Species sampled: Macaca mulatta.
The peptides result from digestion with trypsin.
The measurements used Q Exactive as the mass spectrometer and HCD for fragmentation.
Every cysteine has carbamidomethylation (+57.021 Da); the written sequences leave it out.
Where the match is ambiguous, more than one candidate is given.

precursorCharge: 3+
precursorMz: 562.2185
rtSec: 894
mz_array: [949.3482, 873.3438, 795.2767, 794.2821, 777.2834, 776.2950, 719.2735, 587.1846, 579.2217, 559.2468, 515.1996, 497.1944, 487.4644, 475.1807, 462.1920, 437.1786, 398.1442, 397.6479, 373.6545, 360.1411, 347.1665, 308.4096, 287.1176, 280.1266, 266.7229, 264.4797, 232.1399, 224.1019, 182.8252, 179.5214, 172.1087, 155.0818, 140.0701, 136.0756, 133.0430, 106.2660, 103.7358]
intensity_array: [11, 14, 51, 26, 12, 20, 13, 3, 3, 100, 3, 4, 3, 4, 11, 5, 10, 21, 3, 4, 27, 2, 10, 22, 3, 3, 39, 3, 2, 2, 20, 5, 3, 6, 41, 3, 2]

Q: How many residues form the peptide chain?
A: 15 residues.

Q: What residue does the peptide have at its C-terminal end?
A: Arginine, i.e. R.

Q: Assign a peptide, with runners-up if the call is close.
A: QPCHSSDPGCPDDGR (99%)

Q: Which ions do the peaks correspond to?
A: 133.0430 C(cam) immonium, 155.0818 int PG, 232.1399 y2, 280.1266 y5^2, 347.1665 y3, 360.1411 y6^2, 397.6479 b7-H2O^2, 437.1786 y8^2, 462.1920 y4, 475.1807 b9-NH3^2, 559.2468 y5, 719.2735 y6, 776.2950 y7, 794.2821 b7-H2O, 795.2767 b7-NH3, 873.3438 y8, 949.3482 b9-NH3

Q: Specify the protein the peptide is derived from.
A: Biotinidase (BTD, Q4G3W1), residues 72 to 86.